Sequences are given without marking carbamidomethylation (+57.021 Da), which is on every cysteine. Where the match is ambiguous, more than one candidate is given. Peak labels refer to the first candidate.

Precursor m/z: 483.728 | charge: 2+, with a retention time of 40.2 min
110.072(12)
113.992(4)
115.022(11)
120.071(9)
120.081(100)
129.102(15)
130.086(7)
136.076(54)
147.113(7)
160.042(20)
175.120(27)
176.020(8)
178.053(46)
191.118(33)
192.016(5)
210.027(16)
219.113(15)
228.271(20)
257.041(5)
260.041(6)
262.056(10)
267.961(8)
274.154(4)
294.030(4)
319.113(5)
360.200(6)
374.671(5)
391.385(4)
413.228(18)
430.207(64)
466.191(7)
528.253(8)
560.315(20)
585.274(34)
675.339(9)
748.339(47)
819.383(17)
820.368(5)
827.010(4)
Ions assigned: y1 +R 175.120, y3 +TH 413.228, y4 +D 528.253, y5 +G 585.274, y6 +Y 748.339, y6 2+ 374.671, y7 +A 819.383, b2 +FA 219.113, a2 191.118, imm H 110.072, imm F 120.081, imm Y 136.076
Candidate: FAYGDTHR [99%]
PTMs: none | Bonds covered: 6 of 7 | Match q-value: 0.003 | Neutral mass: 965.441 Da | Peptide ends: one end was not made by the enzyme | Order not shown by the fragments: T6-H7

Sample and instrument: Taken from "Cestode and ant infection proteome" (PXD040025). The specimen is from Temnothorax nylanderi. The proteins had been digested by trypsin. The measurements used Q Exactive HF as the mass spectrometer and HCD for fragmentation.